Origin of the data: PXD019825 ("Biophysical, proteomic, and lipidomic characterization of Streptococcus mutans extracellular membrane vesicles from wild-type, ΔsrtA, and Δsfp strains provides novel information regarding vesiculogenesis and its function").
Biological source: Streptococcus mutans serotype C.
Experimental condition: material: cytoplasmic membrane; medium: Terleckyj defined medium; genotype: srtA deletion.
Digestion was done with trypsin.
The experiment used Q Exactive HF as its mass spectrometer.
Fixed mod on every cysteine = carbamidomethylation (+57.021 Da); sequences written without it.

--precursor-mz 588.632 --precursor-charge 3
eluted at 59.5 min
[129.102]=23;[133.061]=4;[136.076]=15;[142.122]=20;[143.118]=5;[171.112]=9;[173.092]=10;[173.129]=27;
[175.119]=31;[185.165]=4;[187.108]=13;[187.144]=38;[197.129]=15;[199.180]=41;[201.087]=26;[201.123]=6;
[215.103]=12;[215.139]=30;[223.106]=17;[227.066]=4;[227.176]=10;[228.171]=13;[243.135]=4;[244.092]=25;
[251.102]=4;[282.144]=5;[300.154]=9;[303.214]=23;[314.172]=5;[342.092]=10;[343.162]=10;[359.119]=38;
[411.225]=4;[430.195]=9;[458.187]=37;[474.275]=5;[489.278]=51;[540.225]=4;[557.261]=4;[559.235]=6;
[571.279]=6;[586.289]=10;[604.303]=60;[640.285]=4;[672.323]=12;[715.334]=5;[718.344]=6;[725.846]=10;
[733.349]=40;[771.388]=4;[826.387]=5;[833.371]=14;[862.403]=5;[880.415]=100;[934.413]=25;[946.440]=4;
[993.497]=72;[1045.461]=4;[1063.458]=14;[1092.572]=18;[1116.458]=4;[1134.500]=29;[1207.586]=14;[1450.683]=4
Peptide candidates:
* ITVDQDVIFEN[Deamidated]GEKR [very high, 99%]
Modified residues: deamidation on N11
Matched intensity: 66%
Organism: Streptococcus mutans
Observed mass: 1762.874 Da
Annotated peaks: 173.129: TV-CO internal, 175.119: y1, 187.108: VD-CO internal, 187.144: a2, 197.129: b2-H2O, 201.123: TV internal, 215.103: VD internal, 215.139: b2, 244.092: DQ internal, 303.214: y2, 343.162: VDQ internal, 359.119: DQD internal, 411.225: b4-H2O, 430.195: N[Deamidated]GEK internal, 458.187: VDQD internal, 489.278: y4, 586.289: y5-H2O, 604.303: y5, 672.323: b6, 715.334: y6-H2O, 725.846: y12(2+), 733.349: y6, 771.388: b7, 862.403: y7-H2O, 880.415: y7, 993.497: y8, 1092.572: y9, 1207.586: y10, 1450.683: y12